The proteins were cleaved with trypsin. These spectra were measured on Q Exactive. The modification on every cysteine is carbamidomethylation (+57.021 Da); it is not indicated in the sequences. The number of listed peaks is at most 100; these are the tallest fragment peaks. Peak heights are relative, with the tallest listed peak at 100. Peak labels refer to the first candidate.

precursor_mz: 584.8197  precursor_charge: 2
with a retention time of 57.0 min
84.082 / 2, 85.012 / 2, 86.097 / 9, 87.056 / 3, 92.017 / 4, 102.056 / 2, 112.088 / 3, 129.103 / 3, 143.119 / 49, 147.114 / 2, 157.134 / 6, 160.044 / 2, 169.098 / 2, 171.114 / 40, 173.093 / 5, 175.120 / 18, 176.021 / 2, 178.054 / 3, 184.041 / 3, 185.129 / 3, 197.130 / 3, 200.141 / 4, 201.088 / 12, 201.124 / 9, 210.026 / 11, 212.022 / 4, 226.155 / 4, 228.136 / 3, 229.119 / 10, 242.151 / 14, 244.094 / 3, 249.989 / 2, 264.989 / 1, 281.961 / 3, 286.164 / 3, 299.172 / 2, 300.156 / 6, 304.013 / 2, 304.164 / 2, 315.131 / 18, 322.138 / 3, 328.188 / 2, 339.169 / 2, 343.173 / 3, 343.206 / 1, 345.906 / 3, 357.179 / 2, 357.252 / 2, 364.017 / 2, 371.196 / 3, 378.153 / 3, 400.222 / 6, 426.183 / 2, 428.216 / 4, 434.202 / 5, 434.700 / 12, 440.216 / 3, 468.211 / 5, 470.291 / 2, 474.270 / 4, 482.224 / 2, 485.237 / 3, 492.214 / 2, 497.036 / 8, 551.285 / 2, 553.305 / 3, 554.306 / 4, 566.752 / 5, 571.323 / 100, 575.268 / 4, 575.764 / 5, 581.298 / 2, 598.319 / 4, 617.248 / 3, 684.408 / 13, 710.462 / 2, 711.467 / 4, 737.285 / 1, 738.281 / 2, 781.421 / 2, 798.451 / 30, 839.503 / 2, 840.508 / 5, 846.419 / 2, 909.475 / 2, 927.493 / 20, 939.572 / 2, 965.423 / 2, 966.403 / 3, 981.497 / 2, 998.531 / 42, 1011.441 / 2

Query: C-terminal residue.
R, arginine.

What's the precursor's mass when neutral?
Multiplying (m/z − 1.00728) by 2 gives a neutral mass of 1167.625 Da.

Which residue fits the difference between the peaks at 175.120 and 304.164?
The interval measures 129.044 and matches glutamate (E), residue mass 129.043.

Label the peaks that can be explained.
175.120 is y1 | 304.164 is y2 | 474.270 is y4 | 571.323 is y5 | 286.164 is y5^2 | 684.408 is y6 | 798.451 is y7 | 927.493 is y8 | 998.531 is y9 | 171.114 is b2 | 242.151 is b3 | 371.196 is b4 | 485.237 is b5 | 598.319 is b6 | 781.421 is y7-NH3 | 909.475 is y8-H2O | 981.497 is y9-NH3 | 468.211 is b5-NH3 | 581.298 is b6-NH3 | 143.119 is a2 | 169.098 is int PA | 173.093 is int AE-CO | 200.141 is int NI-CO | 201.088 is int AE | 228.136 is int NI | 244.094 is int EN | 300.156 is int VAE | 315.131 is int AEN | 339.169 is int ENI-H2O | 357.179 is int ENI | 428.216 is int AENI | 86.097 is imm(L/I) | 87.056 is imm(N) | 102.056 is imm(E) | 112.088 is imm(R-NH3)

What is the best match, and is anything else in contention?
#1 AVAENIPAVER - 0.99
Apparently also in the isolation window: DLVEGAPKPIK, charge 2, m/z 583.84; its peaks: 147.114 is y1 | 229.119 is b2 | 328.188 is b3 | 357.252 is y3 | 710.462 is y7 | 839.503 is y8